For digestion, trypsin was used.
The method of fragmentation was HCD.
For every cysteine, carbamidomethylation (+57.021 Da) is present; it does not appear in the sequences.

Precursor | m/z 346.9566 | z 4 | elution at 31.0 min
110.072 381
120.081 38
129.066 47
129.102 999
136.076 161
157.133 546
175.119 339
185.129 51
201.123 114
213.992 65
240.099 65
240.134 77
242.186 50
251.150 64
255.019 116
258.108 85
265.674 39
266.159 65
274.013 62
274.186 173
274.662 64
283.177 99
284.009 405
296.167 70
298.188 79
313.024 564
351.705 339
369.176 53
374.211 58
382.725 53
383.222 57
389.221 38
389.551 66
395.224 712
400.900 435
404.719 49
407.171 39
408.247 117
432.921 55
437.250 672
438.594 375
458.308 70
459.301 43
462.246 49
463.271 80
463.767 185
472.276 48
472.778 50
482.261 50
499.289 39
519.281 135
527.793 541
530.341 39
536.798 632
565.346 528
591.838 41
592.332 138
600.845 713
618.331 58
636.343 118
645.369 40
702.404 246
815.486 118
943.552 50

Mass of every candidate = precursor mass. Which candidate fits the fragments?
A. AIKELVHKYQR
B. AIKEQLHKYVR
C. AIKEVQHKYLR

B

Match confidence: high
Peak identities: {"y1": 175.119, "y2": 274.186, "y3": 437.250, "y4": 565.346, "y4^2+": 283.177, "y5": 702.404, "y5^2+": 351.705, "y6": 815.486, "y6^2+": 408.247, "y7": 943.552, "y7^2+": 472.276, "y8^2+": 536.798, "y9^2+": 600.845, "y9^3+": 400.900, "y10^3+": 438.594, "b2": 185.129, "y4-17^2+": 274.662, "y7-17^2+": 463.767, "y8-18^2+": 527.793, "y9-18^2+": 591.838, "y9-17^2+": 592.332, "a2": 157.133, "internal-EQ-18": 240.099, "internal-IK": 242.186, "internal-LH": 251.150, "internal-EQ": 258.108, "internal-HK": 266.159, "internal-IKEQ": 499.289, "imm H": 110.072, "imm Y": 136.076, "y7^2+ M+1": 472.778}